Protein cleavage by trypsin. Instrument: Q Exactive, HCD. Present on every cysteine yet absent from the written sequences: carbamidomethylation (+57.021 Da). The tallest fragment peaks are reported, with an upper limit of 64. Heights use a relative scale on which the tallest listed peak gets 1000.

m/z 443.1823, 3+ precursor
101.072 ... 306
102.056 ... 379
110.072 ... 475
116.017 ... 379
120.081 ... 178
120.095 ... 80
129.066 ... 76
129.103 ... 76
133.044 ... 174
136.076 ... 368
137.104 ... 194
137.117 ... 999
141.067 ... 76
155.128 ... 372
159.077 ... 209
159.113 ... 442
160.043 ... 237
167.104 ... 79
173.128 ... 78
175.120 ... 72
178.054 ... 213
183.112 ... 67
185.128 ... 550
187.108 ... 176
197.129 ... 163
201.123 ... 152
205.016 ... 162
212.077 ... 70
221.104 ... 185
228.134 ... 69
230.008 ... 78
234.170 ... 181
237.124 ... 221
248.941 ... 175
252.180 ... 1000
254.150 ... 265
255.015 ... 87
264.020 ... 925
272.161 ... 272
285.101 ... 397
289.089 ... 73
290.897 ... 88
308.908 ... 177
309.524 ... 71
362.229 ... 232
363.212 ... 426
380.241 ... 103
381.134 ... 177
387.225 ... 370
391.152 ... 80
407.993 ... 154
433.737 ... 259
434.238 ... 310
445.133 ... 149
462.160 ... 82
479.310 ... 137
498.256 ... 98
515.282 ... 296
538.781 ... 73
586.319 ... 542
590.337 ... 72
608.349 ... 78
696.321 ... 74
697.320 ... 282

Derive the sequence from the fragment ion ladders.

Neutral precursor mass: 1326.525 Da, from m/z 443.1823 at charge 3+.

y series (read from the C-terminus; start 19.018, water plus a proton):
y1 155.128: +136.110 = K(+8.01)
y2 252.180: +97.052 = P
y3 380.241: +128.061 = Q
y4 479.310: +99.069 = V
y5 608.349: +129.039 = E
Last y ion to MH+: 719.18 = a stretch of undetermined residues

b-ion series, N-terminus onward, starting at 1.007 (a proton):
b2 285.101: +284.094 = possibly H + M(+15.99) (order not shown)
b3 445.133: +160.032 = C(+57.02)

The complement of y 608.349 lies 275.06 from b 445.133: possibly C(+57.02) + D (order not shown)

What the steps support is <284.094>C<275.06>EVQPK[+8.0142]; they leave the rest open.

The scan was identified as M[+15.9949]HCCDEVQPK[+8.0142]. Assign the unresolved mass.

284.094 = M[+15.9949]H (calculated 284.094)
275.06 = C[+57.0215]D (calculated 275.058)
Whole peptide: calculated 1326.525 Da, measured 1326.525.

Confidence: near certain
Peak identities: 155.13 is y1 | 252.18 is y2 | 380.24 is y3 | 479.31 is y4 | 608.35 is y5 | 285.10 is b2 | 445.13 is b3 | 137.12 is y1-H2O | 234.17 is y2-H2O | 362.23 is y3-H2O | 363.21 is y3-NH3 | 590.34 is y5-H2O | 221.10 is b2-CH4SO | 381.13 is b3-CH4SO | 101.07 is imm(Q) | 102.06 is imm(E) | 110.07 is imm(H) | 133.04 is imm(C(cam))